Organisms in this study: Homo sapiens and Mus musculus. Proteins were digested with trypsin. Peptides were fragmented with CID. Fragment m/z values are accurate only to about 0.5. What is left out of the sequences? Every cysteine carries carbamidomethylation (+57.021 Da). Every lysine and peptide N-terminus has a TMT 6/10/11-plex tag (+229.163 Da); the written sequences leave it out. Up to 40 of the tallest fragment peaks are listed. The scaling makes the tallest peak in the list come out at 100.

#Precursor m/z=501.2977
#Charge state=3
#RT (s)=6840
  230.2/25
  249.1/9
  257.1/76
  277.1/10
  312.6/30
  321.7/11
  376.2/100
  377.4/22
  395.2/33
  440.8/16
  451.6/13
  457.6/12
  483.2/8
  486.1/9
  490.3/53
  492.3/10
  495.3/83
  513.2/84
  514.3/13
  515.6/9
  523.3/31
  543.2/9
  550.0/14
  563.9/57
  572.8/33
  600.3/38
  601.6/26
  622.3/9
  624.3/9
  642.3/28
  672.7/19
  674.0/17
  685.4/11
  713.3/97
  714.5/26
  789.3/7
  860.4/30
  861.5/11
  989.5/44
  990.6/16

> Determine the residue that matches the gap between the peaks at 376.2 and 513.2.
The two peaks differ by 137.0; this matches histidine (H), residue mass 137.1.

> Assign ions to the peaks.
376.2: y1, 513.2: y2, 257.1: y2^2+, 642.3: y3, 321.7: y3^2+, 789.3: y4, 395.2: y4^2+, 451.6: y5^2+, 515.6: y7^2+, 572.8: y8^2+, 543.2: b3, 600.3: b4, 713.3: b5, 860.4: b6, 989.5: b7, 563.9: b8^2+, 624.3: y3-H2O, 514.3: y2 13C, 714.5: b5 13C, 861.5: b6 13C, 990.6: b7 13C

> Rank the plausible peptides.
ELAGLFEHK
Assignment confidence: 0.99

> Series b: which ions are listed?
b3, b4, b5, b6, b7 and b8.